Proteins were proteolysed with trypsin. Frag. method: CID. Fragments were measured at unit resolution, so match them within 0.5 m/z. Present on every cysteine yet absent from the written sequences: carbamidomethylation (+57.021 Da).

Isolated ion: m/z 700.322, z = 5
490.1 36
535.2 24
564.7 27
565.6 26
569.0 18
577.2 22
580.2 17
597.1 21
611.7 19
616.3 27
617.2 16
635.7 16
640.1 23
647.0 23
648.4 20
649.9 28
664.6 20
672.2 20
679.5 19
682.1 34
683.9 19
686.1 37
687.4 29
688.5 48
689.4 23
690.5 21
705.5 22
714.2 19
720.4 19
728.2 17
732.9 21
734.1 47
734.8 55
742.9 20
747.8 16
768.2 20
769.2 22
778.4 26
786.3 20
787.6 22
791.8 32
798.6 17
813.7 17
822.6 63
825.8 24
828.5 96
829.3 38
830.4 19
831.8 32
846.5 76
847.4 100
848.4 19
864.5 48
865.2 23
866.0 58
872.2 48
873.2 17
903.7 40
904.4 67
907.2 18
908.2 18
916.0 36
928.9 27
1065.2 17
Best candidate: AHCLSEVEHDTMPADLPAIAADFVEDQEVCK - 90%
PTMs: only the fixed ones
Monoisotopic mass: 3496.5585 Da
Share of listed intensity explained: 13%
Cleavages seen: 5 of 30
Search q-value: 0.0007
Explained peaks: y4 at 535.2; y6 at 778.4; y15 2+ at 846.5; b15 2+ at 847.4; y7 at 907.2